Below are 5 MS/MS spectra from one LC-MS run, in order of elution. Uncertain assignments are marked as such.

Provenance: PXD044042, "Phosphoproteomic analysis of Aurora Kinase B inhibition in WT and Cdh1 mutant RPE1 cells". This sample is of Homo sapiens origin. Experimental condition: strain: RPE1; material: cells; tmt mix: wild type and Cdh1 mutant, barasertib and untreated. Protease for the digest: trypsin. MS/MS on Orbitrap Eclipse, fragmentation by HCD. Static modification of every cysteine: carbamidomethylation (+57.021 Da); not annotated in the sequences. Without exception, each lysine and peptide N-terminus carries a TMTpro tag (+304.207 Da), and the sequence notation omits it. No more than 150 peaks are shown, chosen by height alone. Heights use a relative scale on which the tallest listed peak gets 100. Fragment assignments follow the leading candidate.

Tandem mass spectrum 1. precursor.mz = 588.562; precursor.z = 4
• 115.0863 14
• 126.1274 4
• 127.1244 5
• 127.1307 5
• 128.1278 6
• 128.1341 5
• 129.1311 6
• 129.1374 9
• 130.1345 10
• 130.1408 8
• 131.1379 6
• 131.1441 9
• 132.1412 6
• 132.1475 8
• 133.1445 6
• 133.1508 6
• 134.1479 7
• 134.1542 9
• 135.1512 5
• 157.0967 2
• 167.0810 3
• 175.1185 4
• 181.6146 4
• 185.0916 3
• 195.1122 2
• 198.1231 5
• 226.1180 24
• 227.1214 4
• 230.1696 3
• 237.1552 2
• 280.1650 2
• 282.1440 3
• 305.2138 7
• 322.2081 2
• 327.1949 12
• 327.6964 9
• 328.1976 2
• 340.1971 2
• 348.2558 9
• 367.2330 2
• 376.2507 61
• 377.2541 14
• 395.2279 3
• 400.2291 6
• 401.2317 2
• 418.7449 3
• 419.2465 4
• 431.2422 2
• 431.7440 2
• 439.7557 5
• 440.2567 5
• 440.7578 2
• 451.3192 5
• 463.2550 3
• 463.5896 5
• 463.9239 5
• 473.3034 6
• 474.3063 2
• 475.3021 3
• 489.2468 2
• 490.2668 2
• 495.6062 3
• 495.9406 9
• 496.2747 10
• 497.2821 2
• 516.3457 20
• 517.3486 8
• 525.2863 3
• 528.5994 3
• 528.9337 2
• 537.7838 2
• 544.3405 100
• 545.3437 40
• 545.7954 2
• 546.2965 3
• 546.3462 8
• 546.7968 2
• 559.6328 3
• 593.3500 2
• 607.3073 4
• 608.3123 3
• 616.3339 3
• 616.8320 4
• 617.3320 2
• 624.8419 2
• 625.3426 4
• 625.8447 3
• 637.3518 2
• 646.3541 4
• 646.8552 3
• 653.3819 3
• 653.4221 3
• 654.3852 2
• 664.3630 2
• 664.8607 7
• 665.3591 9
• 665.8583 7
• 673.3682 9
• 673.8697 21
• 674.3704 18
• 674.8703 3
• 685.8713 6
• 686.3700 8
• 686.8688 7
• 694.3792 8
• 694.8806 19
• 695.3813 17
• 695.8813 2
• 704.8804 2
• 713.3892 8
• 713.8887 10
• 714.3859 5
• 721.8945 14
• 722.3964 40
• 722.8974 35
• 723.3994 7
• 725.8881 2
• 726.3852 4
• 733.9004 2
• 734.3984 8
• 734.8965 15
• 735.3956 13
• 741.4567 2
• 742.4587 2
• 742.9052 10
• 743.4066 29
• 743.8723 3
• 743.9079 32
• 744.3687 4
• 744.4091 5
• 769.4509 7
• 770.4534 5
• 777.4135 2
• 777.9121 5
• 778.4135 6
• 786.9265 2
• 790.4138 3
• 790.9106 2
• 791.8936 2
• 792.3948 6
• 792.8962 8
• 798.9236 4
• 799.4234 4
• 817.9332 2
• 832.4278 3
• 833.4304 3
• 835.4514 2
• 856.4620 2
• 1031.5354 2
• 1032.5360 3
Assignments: [(175.1185, "y1"), (400.2291, "y3"), (653.3819, "y5"), (327.1949, "y5^2"), (791.8936, "y13^2"), (376.2507, "b1"), (473.3034, "b2"), (544.3405, "b3"), (769.4509, "b5"), (439.7557, "y7-98^2"), (545.7954, "y9-98^2"), (694.3792, "y12-98^2"), (742.9052, "y13-98^2"), (348.2558, "a1"), (516.3457, "a3"), (741.4567, "a5"), (282.1440, "internal-PPS"), (395.2279, "internal-PPSL"), (607.3073, "internal-PPSLPD"), (305.2138, "cleaved tag"), (126.1274, "reporter"), (127.1244, "reporter"), (127.1307, "reporter"), (128.1278, "reporter"), (128.1341, "reporter"), (129.1311, "reporter"), (129.1374, "reporter"), (130.1345, "reporter"), (130.1408, "reporter"), (131.1379, "reporter"), (131.1441, "reporter"), (132.1412, "reporter"), (132.1475, "reporter"), (133.1445, "reporter"), (133.1508, "reporter"), (134.1479, "reporter"), (134.1542, "reporter"), (135.1512, "reporter"), (327.6964, "y5^2+i"), (328.1976, "y5^2+2i"), (377.2541, "b1+i"), (401.2317, "y3+i"), (440.2567, "y7-98^2+i"), (440.7578, "y7-98^2+2i"), (474.3063, "b2+i"), (517.3486, "a3+i"), (545.3437, "b3+i"), (546.2965, "y9-98^2+i"), (546.3462, "b3+2i"), (546.7968, "y9-98^2+2i"), (608.3123, "internal-PPSLPD+i"), (654.3852, "y5+i"), (742.4587, "a5+i"), (770.4534, "b5+i")]
Best hit: APAPQPPSLPDRS[+79.9663]PRPQR [0.99]
Mods: phosphorylation on S13
Species: Homo sapiens

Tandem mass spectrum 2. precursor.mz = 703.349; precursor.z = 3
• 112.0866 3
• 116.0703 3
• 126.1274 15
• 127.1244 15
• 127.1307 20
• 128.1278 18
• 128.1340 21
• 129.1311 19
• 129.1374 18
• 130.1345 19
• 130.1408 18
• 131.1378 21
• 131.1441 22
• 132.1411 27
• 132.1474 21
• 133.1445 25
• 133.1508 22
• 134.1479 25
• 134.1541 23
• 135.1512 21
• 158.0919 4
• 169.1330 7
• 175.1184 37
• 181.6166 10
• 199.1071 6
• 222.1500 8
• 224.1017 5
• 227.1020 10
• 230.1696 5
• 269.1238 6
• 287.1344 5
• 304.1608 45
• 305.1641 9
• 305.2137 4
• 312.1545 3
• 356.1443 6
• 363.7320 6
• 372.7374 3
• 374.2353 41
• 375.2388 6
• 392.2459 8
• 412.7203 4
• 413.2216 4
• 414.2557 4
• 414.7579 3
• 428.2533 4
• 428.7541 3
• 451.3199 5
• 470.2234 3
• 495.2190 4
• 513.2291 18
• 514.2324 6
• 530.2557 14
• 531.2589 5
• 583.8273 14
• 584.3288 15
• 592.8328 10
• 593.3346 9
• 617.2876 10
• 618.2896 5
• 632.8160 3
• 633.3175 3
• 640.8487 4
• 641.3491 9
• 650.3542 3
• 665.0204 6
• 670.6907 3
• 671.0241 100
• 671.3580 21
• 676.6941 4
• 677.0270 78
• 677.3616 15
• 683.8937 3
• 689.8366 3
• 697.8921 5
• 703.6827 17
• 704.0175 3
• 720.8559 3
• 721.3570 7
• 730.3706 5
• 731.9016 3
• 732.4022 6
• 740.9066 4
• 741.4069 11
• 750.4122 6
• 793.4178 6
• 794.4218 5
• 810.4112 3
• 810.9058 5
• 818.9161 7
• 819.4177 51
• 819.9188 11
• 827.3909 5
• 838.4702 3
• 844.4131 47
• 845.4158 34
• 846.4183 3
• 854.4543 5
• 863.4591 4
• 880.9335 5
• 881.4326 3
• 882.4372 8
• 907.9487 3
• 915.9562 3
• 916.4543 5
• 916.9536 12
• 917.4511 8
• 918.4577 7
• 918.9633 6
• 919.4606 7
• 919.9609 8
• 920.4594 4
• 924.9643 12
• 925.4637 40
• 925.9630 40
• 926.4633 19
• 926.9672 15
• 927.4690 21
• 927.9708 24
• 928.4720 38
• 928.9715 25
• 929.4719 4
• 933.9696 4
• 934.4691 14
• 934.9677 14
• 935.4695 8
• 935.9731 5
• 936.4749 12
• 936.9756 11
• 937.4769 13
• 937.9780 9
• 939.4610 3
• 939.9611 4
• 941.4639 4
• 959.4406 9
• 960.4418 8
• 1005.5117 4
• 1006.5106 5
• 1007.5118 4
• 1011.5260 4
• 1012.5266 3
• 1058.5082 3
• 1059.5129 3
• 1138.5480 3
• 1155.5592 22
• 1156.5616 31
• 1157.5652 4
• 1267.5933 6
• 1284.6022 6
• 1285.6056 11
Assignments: [(175.1184, "y1"), (304.1608, "y2"), (530.2557, "y4"), (617.2876, "y5"), (730.3706, "y6"), (844.4131, "y7"), (959.4406, "y8"), (1058.5082, "y9"), (1155.5592, "y10"), (1284.6022, "y11"), (720.8559, "y12^2"), (818.9161, "y14^2"), (412.7203, "b4^2"), (632.8160, "b8^2"), (689.8366, "b9^2"), (158.0919, "y1-17"), (287.1344, "y2-17"), (513.2291, "y4-17"), (827.3909, "y7-17"), (363.7320, "b4-98^2"), (428.2533, "b5-98^2"), (583.8273, "b8-98^2"), (640.8487, "b9-98^2"), (740.9066, "b11-98^2"), (670.6907, "precursor-98^3"), (312.1545, "internal-PVD"), (356.1443, "internal-PEE"), (112.0866, "immonium R-17"), (305.2137, "cleaved tag"), (126.1274, "reporter"), (127.1244, "reporter"), (127.1307, "reporter"), (128.1278, "reporter"), (128.1340, "reporter"), (129.1311, "reporter"), (129.1374, "reporter"), (130.1345, "reporter"), (130.1408, "reporter"), (131.1378, "reporter"), (131.1441, "reporter"), (132.1411, "reporter"), (132.1474, "reporter"), (133.1445, "reporter"), (133.1508, "reporter"), (134.1479, "reporter"), (134.1541, "reporter"), (135.1512, "reporter"), (305.1641, "y2+i"), (428.7541, "b5-98^2+i"), (514.2324, "y4-17+i"), (531.2589, "y4+i"), (584.3288, "b8-98^2+i"), (618.2896, "y5+i"), (633.3175, "b8^2+i"), (845.4158, "y7+i"), (846.4183, "y7+2i"), (960.4418, "y8+i"), (1059.5129, "y9+i"), (1156.5616, "y10+i"), (1157.5652, "y10+2i")]
Best hit: S[+79.9663]PVREPVDNLSPEER [0.99]
Mods: phosphorylation on S1
Species: Homo sapiens

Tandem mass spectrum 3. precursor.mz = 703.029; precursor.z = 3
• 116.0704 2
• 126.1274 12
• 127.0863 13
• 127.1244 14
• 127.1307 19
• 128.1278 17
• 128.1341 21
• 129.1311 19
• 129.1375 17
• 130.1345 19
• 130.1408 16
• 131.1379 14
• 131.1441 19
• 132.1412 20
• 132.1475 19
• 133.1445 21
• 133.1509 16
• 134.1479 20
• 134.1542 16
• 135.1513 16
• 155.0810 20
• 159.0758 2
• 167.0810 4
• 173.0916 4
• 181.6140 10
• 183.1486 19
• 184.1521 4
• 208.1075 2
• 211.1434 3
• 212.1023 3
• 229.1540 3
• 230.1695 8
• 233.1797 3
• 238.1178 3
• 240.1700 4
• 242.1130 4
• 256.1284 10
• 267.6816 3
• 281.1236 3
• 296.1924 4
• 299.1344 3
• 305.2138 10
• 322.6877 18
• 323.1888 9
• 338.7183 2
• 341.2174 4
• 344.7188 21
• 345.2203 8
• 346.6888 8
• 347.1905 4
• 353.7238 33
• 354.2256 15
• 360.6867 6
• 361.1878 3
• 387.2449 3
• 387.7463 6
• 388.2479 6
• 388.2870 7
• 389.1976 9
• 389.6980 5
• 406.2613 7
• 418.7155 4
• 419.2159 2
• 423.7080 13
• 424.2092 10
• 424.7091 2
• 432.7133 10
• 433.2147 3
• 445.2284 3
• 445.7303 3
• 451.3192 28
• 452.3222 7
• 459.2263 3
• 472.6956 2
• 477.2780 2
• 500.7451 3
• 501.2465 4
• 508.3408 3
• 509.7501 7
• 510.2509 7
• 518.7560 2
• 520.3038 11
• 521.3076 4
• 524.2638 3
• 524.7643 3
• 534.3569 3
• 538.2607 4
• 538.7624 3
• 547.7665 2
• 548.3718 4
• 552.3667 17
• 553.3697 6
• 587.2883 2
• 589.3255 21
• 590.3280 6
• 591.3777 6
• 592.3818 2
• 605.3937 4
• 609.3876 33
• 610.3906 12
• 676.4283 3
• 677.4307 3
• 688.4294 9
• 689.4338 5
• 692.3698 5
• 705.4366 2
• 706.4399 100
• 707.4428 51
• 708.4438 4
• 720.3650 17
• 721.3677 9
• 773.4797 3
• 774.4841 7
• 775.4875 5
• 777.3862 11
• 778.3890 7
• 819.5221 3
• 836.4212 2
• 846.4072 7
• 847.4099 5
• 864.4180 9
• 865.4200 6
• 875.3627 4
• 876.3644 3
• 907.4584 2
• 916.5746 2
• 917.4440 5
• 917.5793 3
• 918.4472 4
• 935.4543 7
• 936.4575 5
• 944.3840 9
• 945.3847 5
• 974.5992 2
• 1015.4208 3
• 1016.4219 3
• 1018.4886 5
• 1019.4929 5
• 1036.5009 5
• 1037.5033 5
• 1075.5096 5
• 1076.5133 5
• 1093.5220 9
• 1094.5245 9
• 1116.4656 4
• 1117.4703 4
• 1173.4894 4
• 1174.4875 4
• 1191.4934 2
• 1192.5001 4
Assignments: [(451.3192, "y1"), (552.3667, "y2"), (609.3876, "y3"), (706.4399, "y4"), (353.7238, "y4^2"), (819.5221, "y5"), (916.5746, "y6"), (406.2613, "b1"), (520.3038, "b2"), (875.3627, "b5"), (1191.4934, "b9"), (534.3569, "y2-18"), (267.6816, "y2-18^2"), (591.3777, "y3-18"), (296.1924, "y3-18^2"), (688.4294, "y4-18"), (344.7188, "y4-18^2"), (589.3255, "b3-98"), (720.3650, "b4-98"), (777.3862, "b5-98"), (864.4180, "b6-98"), (944.3840, "b6-18"), (935.4543, "b7-98"), (1015.4208, "b7-18"), (1036.5009, "b8-98"), (1116.4656, "b8-18"), (1093.5220, "b9-98"), (1173.4894, "b9-18"), (127.0863, "internal-GP-28"), (155.0810, "internal-GP"), (159.0758, "internal-SA"), (173.0916, "internal-AT"), (183.1486, "internal-PL-28"), (211.1434, "internal-PL"), (238.1178, "internal-TGP-18"), (256.1284, "internal-TGP"), (305.2138, "cleaved tag"), (126.1274, "reporter"), (127.1244, "reporter"), (127.1307, "reporter"), (128.1278, "reporter"), (128.1341, "reporter"), (129.1311, "reporter"), (129.1375, "reporter"), (130.1345, "reporter"), (130.1408, "reporter"), (131.1379, "reporter"), (131.1441, "reporter"), (132.1412, "reporter"), (132.1475, "reporter"), (133.1445, "reporter"), (133.1509, "reporter"), (134.1479, "reporter"), (134.1542, "reporter"), (135.1513, "reporter"), (184.1521, "internal-PL-28+i"), (345.2203, "y4-18^2+i"), (354.2256, "y4^2+i"), (452.3222, "y1+i"), (521.3076, "b2+i"), (553.3697, "y2+i"), (590.3280, "b3-98+i"), (592.3818, "y3-18+i"), (610.3906, "y3+i"), (689.4338, "y4-18+i"), (707.4428, "y4+i"), (708.4438, "y4+2i"), (721.3677, "b4-98+i"), (778.3890, "b5-98+i"), (865.4200, "b6-98+i"), (876.3644, "b5+i"), (917.5793, "y6+i"), (936.4575, "b7-98+i"), (945.3847, "b6-18+i"), (1016.4219, "b7-18+i"), (1037.5033, "b8-98+i"), (1094.5245, "b9-98+i"), (1117.4703, "b8-18+i"), (1174.4875, "b9-18+i")]
Best hit: TNS[+79.9663]MGSATGPLPGTK [0.99]
Mods: phosphorylation on S3
Species: Homo sapiens

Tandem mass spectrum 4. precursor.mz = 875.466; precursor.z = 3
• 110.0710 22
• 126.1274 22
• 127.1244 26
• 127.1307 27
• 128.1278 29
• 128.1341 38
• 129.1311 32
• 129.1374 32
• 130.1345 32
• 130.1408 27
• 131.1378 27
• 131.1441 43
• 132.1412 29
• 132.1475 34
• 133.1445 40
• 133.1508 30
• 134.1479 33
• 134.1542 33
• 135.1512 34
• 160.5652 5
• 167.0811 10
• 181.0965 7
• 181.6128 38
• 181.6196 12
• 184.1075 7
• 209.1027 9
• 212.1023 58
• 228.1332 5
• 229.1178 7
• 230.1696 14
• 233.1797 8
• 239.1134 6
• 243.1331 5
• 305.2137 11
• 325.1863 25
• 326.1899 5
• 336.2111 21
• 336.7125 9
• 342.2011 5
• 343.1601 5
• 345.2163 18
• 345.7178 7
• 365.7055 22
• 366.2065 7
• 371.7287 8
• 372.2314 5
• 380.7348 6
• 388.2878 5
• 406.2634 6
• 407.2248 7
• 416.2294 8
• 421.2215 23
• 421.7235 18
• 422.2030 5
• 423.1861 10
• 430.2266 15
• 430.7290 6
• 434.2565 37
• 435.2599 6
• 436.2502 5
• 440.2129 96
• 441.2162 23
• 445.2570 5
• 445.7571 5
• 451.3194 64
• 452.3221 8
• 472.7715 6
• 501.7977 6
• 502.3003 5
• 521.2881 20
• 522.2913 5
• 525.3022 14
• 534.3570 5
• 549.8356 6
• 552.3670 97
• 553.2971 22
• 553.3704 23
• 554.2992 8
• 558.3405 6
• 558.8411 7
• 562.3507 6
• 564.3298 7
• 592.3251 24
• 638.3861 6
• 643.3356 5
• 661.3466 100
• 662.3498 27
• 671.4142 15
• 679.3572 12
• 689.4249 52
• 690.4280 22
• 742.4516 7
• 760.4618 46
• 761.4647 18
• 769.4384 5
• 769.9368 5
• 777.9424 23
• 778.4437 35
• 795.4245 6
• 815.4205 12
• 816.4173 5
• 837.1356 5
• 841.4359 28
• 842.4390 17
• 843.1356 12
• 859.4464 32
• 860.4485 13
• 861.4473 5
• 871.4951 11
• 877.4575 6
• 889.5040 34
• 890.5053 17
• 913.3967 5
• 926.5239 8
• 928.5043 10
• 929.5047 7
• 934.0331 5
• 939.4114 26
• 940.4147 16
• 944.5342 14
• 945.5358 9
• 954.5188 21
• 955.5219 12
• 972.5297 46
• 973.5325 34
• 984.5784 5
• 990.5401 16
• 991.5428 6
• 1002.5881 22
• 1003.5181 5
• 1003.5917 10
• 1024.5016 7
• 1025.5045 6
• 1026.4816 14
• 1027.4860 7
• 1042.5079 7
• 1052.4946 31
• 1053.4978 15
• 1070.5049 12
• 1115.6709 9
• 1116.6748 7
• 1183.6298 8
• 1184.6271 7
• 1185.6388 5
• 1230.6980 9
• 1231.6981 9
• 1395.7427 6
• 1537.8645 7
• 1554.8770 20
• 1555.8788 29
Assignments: [(451.3194, "y1"), (552.3670, "y2"), (689.4249, "y3"), (345.2163, "y3^2"), (760.4618, "y4"), (380.7348, "y4^2"), (889.5040, "y5"), (445.2570, "y5^2"), (1002.5881, "y6"), (501.7977, "y6^2"), (1115.6709, "y7"), (558.3405, "y7^2"), (1230.6980, "y8"), (1554.8770, "y11"), (777.9424, "y11^2"), (434.2565, "b1"), (521.2881, "b2"), (592.3251, "b3"), (1070.5049, "b7"), (534.3570, "y2-18"), (671.4142, "y3-18"), (336.2111, "y3-18^2"), (742.4516, "y4-18"), (371.7287, "y4-18^2"), (871.4951, "y5-18"), (436.2502, "y5-18^2"), (984.5784, "y6-18"), (1537.8645, "y11-17"), (661.3466, "b4-98"), (859.4464, "b6-98"), (939.4114, "b6-18"), (972.5297, "b7-98"), (1052.4946, "b7-18"), (1183.6298, "b9-98"), (406.2634, "a1"), (564.3298, "a3"), (1042.5079, "a7"), (184.1075, "internal-PN-28"), (209.1027, "internal-AH"), (212.1023, "internal-PN"), (228.1332, "internal-NL"), (229.1178, "internal-LD"), (239.1134, "internal-HT"), (243.1331, "internal-LE"), (325.1863, "internal-IPN"), (342.2011, "internal-LDL"), (343.1601, "internal-NLD"), (440.2129, "internal-PNLD"), (553.2971, "internal-PNLDL"), (110.0710, "immonium H"), (305.2137, "cleaved tag"), (126.1274, "reporter"), (127.1244, "reporter"), (127.1307, "reporter"), (128.1278, "reporter"), (128.1341, "reporter"), (129.1311, "reporter"), (129.1374, "reporter"), (130.1345, "reporter"), (130.1408, "reporter"), (131.1378, "reporter"), (131.1441, "reporter"), (132.1412, "reporter"), (132.1475, "reporter"), (133.1445, "reporter"), (133.1508, "reporter"), (134.1479, "reporter"), (134.1542, "reporter"), (135.1512, "reporter"), (326.1899, "internal-IPN+i"), (336.7125, "y3-18^2+i"), (345.7178, "y3^2+i"), (372.2314, "y4-18^2+i"), (435.2599, "b1+i"), (441.2162, "internal-PNLD+i"), (445.7571, "y5^2+i"), (452.3221, "y1+i"), (502.3003, "y6^2+i"), (522.2913, "b2+i"), (553.3704, "y2+i"), (554.2992, "internal-PNLDL+i"), (558.8411, "y7^2+i"), (662.3498, "b4-98+i"), (690.4280, "y3+i"), (761.4647, "y4+i"), (778.4437, "y11^2+i"), (860.4485, "b6-98+i"), (861.4473, "b6-98+2i"), (890.5053, "y5+i"), (940.4147, "b6-18+i"), (973.5325, "b7-98+i"), (1003.5917, "y6+i"), (1053.4978, "b7-18+i"), (1116.6748, "y7+i"), (1184.6271, "b9-98+i"), (1185.6388, "b9-98+2i"), (1231.6981, "y8+i"), (1555.8788, "y11+i")]
Best hit: ESAS[+79.9663]PTIPNLDLLEAHTK [0.80] / ESASPT[+79.9663]IPNLDLLEAHTK [0.15]
Species: Homo sapiens

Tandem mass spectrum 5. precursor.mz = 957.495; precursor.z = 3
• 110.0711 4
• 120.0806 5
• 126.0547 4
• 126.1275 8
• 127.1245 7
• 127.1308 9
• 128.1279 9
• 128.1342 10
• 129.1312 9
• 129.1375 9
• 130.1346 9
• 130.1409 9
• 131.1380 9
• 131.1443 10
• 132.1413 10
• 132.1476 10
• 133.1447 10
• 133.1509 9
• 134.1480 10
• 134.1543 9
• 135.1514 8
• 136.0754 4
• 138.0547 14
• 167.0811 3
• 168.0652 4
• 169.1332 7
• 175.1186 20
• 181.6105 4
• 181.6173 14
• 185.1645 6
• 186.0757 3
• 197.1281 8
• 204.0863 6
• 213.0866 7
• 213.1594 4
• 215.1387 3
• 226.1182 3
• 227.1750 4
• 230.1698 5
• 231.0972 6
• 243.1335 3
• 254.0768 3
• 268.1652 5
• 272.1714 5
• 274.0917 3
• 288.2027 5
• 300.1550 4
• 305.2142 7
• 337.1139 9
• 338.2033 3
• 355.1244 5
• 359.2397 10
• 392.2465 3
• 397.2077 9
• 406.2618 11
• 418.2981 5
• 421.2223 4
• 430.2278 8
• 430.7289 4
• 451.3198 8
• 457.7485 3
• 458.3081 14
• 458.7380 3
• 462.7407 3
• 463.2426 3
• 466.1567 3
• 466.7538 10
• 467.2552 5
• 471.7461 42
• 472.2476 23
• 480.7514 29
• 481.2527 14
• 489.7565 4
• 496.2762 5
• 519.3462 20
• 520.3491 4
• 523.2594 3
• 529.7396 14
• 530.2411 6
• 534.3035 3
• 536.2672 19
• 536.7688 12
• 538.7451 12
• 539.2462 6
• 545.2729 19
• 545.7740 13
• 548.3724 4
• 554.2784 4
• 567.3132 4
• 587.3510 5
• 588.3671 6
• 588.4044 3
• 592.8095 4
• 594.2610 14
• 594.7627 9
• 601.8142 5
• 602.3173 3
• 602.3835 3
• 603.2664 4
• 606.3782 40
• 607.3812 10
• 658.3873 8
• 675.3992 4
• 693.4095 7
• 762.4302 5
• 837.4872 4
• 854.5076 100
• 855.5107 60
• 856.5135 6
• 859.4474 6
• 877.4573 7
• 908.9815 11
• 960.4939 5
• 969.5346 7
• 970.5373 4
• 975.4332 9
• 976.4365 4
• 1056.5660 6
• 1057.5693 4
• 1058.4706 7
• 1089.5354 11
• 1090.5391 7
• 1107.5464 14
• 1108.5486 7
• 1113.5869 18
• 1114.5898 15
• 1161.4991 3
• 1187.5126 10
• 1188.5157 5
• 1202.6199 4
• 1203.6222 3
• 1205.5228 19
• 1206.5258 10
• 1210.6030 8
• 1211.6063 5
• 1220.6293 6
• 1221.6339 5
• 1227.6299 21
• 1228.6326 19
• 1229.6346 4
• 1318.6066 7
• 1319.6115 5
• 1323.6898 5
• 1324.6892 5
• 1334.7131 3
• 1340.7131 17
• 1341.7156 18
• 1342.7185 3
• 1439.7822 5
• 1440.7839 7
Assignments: [(175.1186, "y1"), (288.2027, "y2"), (359.2397, "y3"), (458.3081, "y4"), (587.3510, "y5"), (658.3873, "y6"), (854.5076, "y8"), (969.5346, "y9"), (1056.5660, "y10"), (1113.5869, "y11"), (1227.6299, "y12"), (1340.7131, "y13"), (1439.7822, "y14"), (1089.5354, "y20^2"), (406.2618, "b1"), (519.3462, "b2"), (606.3782, "b3"), (693.4095, "b4"), (975.4332, "b6"), (1205.5228, "b8"), (1318.6066, "b9"), (837.4872, "y8-17"), (1210.6030, "y12-17"), (1323.6898, "y13-17"), (588.3671, "b3-18"), (675.3992, "b4-18"), (762.4302, "b5-98"), (877.4573, "b6-98"), (1058.4706, "b7-18"), (1107.5464, "b8-98"), (1187.5126, "b8-18"), (1220.6293, "b9-98"), (169.1332, "internal-PV-28"), (185.1645, "internal-LV-28"), (197.1281, "internal-PV"), (213.0866, "internal-DP"), (213.1594, "internal-LV"), (215.1387, "internal-EL-28"), (227.1750, "internal-LL"), (231.0972, "internal-TE"), (243.1335, "internal-EL"), (268.1652, "internal-PVA"), (300.1550, "internal-VAE"), (397.2077, "internal-PVAE"), (496.2762, "internal-PVAEV"), (567.3132, "internal-PVAEVA"), (305.2142, "cleaved tag"), (126.1275, "reporter"), (127.1245, "reporter"), (127.1308, "reporter"), (128.1279, "reporter"), (128.1342, "reporter"), (129.1312, "reporter"), (129.1375, "reporter"), (130.1346, "reporter"), (130.1409, "reporter"), (131.1380, "reporter"), (131.1443, "reporter"), (132.1413, "reporter"), (132.1476, "reporter"), (133.1447, "reporter"), (133.1509, "reporter"), (134.1480, "reporter"), (134.1543, "reporter"), (135.1514, "reporter"), (520.3491, "b2+i"), (607.3812, "b3+i"), (855.5107, "y8+i"), (856.5135, "y8+2i"), (970.5373, "y9+i"), (976.4365, "b6+i"), (1057.5693, "y10+i"), (1108.5486, "b8-98+i"), (1114.5898, "y11+i"), (1188.5157, "b8-18+i"), (1206.5258, "b8+i"), (1211.6063, "y12-17+i"), (1221.6339, "b9-98+i"), (1228.6326, "y12+i"), (1229.6346, "y12+2i"), (1319.6115, "b9+i"), (1324.6892, "y13-17+i"), (1341.7156, "y13+i"), (1342.7185, "y13+2i"), (1440.7839, "y14+i")]
Best hit: TLSSS[+79.9663]DTELLVLNGSDPVAEVAIR [0.90] / TLSS[+79.9663]SDTELLVLNGSDPVAEVAIR [0.05]
Mods: phosphorylation on S5
Species: Homo sapiens